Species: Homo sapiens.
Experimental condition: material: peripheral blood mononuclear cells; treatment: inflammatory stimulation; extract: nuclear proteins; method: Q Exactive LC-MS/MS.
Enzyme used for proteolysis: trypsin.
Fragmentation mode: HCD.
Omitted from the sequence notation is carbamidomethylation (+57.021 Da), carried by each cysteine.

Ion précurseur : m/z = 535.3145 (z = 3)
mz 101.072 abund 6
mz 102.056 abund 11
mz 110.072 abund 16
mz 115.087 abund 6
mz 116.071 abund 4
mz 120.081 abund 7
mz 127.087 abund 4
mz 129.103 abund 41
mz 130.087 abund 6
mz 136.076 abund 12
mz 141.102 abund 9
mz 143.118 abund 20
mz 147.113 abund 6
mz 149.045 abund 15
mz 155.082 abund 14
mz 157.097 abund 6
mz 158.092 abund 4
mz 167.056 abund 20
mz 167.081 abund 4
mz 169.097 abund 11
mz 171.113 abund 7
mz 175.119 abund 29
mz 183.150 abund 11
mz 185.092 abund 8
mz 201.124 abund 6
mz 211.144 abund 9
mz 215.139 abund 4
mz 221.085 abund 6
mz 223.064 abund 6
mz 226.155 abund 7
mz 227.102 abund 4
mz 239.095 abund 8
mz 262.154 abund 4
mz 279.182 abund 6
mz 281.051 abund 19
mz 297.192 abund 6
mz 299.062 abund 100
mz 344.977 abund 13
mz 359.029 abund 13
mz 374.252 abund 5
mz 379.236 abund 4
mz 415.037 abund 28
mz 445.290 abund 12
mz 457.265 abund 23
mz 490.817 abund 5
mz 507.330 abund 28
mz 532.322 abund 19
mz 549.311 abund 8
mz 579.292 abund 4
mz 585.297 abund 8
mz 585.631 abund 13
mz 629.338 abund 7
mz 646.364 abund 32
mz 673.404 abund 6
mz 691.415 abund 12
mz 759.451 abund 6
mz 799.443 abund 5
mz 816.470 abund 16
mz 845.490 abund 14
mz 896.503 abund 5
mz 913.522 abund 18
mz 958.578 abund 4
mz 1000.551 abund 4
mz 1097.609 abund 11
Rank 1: KPAPLPSPGLNSAAKR (very high, 99%)
Modifications: none; Elemental formula: C71H122N22O20; Calculated monoisotopic mass: 1602.9206 Da; Mass error: +0.7 ppm; Matched intensity: 37%; Backbone bonds with an ion: 12 of 15; From protein: B-cell lymphoma/leukemia 11B (BCL11B, Q9C0K0); Protein positions: 672-687; Organism: Homo sapiens; Measured neutral mass: 1602.922 Da; Stretches of unproven order: K1-P2, P4-L5, A14-K15
Marked peaks:
* 158.092 = y1-NH3
* 175.119 = y1
* 226.155 = b2
* 279.182 = b3-H2O
* 297.192 = b3
* 374.252 = y3
* 379.236 = internal PAPL
* 445.290 = y4
* 457.265 = y9++
* 507.330 = b5
* 532.322 = y5
* 549.311 = y11++
* 629.338 = y6-NH3
* 646.364 = y6
* 673.404 = b7-H2O
* 691.415 = b7
* 759.451 = y7
* 799.443 = y8-NH3
* 816.470 = y8
* 845.490 = b9
* 896.503 = y9-NH3
* 913.522 = y9
* 958.578 = b10
* 1000.551 = y10
* 1097.609 = y11